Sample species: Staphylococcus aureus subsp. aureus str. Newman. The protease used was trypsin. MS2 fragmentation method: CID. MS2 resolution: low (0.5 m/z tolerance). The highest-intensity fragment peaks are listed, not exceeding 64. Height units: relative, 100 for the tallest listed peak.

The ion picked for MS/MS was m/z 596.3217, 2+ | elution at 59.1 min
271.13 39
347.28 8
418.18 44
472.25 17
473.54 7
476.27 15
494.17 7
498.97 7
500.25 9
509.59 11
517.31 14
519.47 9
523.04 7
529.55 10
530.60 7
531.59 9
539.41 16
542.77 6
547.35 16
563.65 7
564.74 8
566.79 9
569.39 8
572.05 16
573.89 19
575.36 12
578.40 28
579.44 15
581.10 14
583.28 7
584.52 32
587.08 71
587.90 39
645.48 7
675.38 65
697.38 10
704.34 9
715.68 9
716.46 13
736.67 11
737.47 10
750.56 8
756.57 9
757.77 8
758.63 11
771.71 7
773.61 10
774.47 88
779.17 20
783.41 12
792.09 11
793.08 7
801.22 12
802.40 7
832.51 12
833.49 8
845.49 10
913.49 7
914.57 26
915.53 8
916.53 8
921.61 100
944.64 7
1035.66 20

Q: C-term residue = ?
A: Lysine, i.e. K.

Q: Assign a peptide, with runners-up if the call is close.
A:
1) (+57.02)-VNFVQAEVTK (85%)
2) another sequence or form (15%)

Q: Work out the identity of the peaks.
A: 347.28: y3 | 476.27: y4 | 547.35: y5 | 675.38: y6 | 774.47: y7 | 921.61: y8 | 1035.66: y9 | 271.13: b2 | 418.18: b3 | 517.31: b4 | 645.48: b5 | 716.46: b6 | 845.49: b7 | 944.64: b8 | 500.25: b4-NH3 | 916.53: a8 | 587.08: p-H2O++

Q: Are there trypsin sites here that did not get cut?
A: No.

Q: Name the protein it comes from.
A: Type II NADH:quinone oxidoreductase (SAV0941, Q99VE0), residues 76 to 85.

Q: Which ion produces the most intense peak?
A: The signal at m/z 921.61 corresponds to y8, namely the last 8 residues (FVQAEVTK), charge 1+.

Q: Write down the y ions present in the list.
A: y3, y4, y5, y6, y7, y8 and y9.